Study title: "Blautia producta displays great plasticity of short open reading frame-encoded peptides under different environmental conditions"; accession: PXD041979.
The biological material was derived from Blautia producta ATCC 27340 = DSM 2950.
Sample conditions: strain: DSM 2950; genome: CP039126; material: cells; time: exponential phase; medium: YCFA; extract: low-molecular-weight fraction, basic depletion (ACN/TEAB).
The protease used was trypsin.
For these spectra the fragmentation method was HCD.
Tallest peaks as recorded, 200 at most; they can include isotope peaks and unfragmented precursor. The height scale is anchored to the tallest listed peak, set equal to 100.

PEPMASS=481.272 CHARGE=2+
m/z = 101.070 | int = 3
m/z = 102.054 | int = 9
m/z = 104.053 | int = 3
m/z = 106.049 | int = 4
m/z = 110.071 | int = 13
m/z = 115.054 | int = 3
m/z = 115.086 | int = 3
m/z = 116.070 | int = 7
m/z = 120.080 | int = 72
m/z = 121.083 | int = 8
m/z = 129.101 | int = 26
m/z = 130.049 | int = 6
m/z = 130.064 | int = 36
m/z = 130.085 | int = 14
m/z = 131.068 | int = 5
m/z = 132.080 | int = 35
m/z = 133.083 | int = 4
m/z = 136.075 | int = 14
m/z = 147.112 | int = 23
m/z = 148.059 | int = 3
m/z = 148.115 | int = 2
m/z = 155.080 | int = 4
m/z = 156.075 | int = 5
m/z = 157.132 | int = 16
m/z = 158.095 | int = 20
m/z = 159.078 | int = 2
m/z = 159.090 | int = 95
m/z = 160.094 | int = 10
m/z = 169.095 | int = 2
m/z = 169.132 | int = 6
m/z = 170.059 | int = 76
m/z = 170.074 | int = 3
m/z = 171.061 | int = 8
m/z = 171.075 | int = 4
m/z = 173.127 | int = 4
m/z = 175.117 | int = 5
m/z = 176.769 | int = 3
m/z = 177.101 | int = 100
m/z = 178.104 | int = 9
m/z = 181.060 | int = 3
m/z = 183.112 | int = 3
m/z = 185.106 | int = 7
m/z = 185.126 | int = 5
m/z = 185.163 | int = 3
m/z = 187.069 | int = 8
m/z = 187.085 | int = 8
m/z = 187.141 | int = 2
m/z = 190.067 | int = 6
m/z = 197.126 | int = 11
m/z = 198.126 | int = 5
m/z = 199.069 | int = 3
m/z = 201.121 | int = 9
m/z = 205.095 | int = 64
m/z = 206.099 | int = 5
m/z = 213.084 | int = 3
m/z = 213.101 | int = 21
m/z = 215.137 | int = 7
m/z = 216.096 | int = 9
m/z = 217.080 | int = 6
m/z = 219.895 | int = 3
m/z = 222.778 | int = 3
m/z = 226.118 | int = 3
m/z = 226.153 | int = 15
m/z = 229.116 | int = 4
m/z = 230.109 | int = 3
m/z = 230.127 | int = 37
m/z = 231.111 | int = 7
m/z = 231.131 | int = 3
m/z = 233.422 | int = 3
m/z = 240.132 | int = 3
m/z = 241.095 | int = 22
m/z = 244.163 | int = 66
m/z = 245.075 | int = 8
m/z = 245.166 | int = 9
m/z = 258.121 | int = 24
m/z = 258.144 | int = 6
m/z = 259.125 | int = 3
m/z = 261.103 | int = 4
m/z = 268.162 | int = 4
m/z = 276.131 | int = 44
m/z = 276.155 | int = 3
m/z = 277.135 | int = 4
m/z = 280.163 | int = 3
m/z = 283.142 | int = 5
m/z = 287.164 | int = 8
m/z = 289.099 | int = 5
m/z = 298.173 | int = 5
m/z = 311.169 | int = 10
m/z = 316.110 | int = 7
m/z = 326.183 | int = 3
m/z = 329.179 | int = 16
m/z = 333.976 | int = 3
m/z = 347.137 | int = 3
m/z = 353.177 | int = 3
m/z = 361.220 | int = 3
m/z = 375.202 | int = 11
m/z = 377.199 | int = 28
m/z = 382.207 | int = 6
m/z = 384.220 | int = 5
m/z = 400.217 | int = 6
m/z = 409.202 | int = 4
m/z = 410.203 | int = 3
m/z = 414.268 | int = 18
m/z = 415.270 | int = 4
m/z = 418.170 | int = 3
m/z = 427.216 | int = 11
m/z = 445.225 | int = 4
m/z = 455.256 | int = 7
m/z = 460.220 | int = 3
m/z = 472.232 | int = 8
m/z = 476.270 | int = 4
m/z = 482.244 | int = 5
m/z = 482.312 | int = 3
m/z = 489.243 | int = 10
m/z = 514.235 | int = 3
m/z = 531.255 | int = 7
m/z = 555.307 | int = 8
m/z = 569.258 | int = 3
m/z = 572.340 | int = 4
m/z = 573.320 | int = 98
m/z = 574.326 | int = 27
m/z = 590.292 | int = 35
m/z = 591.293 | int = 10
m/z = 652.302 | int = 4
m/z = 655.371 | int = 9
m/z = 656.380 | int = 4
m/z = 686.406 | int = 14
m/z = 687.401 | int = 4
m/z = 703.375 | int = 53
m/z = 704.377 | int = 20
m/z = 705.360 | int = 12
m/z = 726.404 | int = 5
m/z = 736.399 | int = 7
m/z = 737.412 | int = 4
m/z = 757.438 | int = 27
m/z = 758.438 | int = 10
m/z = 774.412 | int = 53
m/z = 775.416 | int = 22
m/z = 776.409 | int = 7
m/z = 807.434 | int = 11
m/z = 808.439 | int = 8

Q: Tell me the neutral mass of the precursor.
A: 960.529 Da, calculated as (m/z − 1.00728) × 2.

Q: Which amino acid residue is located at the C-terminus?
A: Lysine, symbol K.

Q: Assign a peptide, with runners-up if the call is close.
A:
1. GFAIPVTEK [0.99]

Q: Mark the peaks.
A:
mz,ion
147.112,y1
276.155,y2
377.199,y3
476.270,y4
573.320,y5
287.164,y5²⁺
686.406,y6
757.438,y7
205.095,b2
276.131,b3
129.101,y1-H2O
130.085,y1-NH3
258.144,y2-H2O
230.127,y4-NH3²⁺
555.307,y5-H2O
187.085,b2-H2O
258.121,b3-H2O
177.101,a2
280.163,internal PVT-H2O
298.173,internal PVT
427.216,internal PVTE
102.054,imm. E
120.080,imm. F
121.083,imm. F iso1
148.115,y1 iso1
178.104,a2 iso1
206.099,b2 iso1
259.125,b3-H2O iso1
277.135,b3 iso1
574.326,y5 iso1
758.438,y7 iso1
Likely co-fragmented peptide: WAITNMPK (2+), giving y2 244.163, y3 375.202, y4 489.243, y5 590.292, y6 703.375, y7 774.412